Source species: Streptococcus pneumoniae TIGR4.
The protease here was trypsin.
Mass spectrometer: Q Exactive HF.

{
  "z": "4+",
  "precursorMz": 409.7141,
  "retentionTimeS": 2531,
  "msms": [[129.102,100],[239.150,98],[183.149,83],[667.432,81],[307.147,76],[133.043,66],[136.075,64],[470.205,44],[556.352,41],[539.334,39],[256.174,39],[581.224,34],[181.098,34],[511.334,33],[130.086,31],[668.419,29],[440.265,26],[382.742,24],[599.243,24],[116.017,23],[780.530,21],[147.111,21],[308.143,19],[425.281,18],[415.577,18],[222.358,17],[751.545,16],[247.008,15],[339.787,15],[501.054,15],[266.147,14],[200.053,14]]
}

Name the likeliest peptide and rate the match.
#1 VRPSVKPIC[Carbamidomethyl]EYC[Carbamidomethyl]K	99%

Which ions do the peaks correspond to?
129.102 = y(1)-H2O, 239.150 = b(2)-NH3, 667.432 = b(6), 307.147 = y(2), 133.043 = C(cam) immonium, 136.075 = Y immonium, 470.205 = y(3), 539.334 = b(5), 256.174 = b(2), 511.334 = a(5), 130.086 = y(1)-NH3, 440.265 = b(4), 382.742 = b(7)^2, 599.243 = y(4), 147.111 = y(1)

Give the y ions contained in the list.
y1, y2, y3 and y4.